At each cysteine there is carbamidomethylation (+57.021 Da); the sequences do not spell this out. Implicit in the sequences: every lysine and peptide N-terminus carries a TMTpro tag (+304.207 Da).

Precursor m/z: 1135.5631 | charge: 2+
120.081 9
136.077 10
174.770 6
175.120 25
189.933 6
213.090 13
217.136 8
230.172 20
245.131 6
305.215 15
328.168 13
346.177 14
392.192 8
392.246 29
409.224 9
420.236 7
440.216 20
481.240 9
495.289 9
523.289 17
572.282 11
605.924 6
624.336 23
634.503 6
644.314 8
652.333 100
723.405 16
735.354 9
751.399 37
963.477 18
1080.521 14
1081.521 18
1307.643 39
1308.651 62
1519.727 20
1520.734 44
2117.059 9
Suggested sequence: SMEVPDLNPFTYYSFR
Reliability: near certain, 99%
PTMs: only the fixed ones
Calculated monoisotopic mass: 2269.1050 Da
Bonds covered: 10 of 15
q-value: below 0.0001
From protein: Protein sidekick-2 (Sdk2, Q6V4S5)
Position in protein: 1059-1074
Species: Mus musculus
Matched peaks:
120.081	Imm-F
136.077	Imm-Y
175.120	y1
213.090	int. PD
217.136	int. PF-28
245.131	int. PF
305.215	whole tag
328.168	int. PFT-18
346.177	int. PFT
392.192	y3-17
392.246	b1
409.224	y3
440.216	int. PDLN
495.289	a2
523.289	b2
572.282	y4
624.336	a3
652.333	b3
723.405	a4
735.354	y5
751.399	b4
963.477	b6
1080.521	y8
1081.521	y8 13C
1307.643	y10
1308.651	y10 13C
1519.727	y12

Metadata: Source organism: Mus musculus. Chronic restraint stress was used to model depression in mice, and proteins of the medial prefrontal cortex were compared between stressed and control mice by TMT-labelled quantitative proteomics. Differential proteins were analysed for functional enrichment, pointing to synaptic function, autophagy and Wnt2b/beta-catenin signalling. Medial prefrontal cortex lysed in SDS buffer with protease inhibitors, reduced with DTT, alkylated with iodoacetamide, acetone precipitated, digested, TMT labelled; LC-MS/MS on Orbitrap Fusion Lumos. Conditions of this sample: material: medial prefrontal cortex. Digestion protease: trypsin. These spectra were measured on Orbitrap Fusion Lumos.